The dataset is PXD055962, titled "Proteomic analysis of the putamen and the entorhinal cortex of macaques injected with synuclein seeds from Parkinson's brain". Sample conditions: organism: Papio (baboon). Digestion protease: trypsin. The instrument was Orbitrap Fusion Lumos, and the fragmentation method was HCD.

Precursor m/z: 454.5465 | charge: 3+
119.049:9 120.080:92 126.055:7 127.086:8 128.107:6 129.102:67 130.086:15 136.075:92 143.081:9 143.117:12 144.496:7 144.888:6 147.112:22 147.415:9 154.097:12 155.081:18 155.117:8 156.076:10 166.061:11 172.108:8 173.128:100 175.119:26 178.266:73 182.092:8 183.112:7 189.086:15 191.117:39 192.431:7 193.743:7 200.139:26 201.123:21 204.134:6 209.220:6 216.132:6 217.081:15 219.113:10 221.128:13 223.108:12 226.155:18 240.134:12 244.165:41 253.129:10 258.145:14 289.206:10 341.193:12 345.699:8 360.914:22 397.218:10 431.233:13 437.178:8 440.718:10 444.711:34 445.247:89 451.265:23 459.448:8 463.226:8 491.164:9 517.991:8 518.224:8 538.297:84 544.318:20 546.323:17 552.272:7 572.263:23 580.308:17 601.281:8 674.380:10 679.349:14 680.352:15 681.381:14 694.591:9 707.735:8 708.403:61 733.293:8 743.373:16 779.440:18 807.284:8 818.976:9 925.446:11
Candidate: AFSMDEHNAALR
Estimated confidence: good
Modifications: none; Chemical formula: C57H88N18O19S; Matched intensity: 16%; Order not fixed by the main ion series: A1-F2, S3-M4, D5-E6, N8-L11
What each peak is: 175.119 = y1 | 544.318 = y5 | 681.381 = y6 | 341.193 = y6 2+ | 925.446 = y8 | 463.226 = y8 2+ | 572.263 = y10 2+ | 219.113 = b2 | 191.117 = a2 | 120.080 = immonium F
Probably mixed in: QAGLSYIR/2 at m/z 454.25, with 451.265 = y3 | 538.297 = y4 | 708.403 = y6 | 779.440 = y7